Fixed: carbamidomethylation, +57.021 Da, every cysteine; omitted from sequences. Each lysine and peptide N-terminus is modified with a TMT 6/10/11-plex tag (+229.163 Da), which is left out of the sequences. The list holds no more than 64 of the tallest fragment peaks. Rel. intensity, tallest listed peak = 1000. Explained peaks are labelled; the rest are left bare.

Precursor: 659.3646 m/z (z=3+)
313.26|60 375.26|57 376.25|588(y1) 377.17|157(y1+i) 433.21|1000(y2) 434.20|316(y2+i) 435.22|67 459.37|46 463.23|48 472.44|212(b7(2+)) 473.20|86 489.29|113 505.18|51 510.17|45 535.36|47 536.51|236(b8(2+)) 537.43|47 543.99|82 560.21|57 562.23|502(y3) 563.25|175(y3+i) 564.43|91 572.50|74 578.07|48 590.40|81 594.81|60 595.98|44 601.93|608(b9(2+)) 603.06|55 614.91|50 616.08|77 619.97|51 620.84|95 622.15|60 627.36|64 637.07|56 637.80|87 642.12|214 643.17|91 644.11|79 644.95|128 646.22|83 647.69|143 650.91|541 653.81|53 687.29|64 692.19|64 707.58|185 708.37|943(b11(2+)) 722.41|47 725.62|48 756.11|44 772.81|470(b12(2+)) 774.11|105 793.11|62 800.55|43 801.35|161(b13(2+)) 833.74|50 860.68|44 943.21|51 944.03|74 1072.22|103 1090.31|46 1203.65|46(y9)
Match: GDLEEAVQMLVEGK, probability 99%
Mods: only the fixed ones; Elemental formula: C80[13C]8H148N18[15N]2O28S; Theoretical neutral mass: 1975.0702 Da; Error: +0.9 ppm; Matched intensity: 57%; Backbone bonds with an ion: 7 of 13; Protein: CUE domain-containing protein 2 (CUEDC2, Q9H467); Protein positions: 173-186

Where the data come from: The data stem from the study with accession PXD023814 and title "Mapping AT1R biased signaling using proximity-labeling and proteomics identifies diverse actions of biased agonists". The sample material stems from Homo sapiens. Experimental condition: material: cells (streptavidin-enriched proximity-labeled proteins); genotype: doxycycline-inducible AT1R-APEX overexpression; extract: biotin-streptavidin enrichment; method: TMT multiplexed labeling, Orbitrap. The enzyme used for digestion was trypsin. The fragmentation method was CID. The fragment scans are low resolution (about ±0.5 m/z).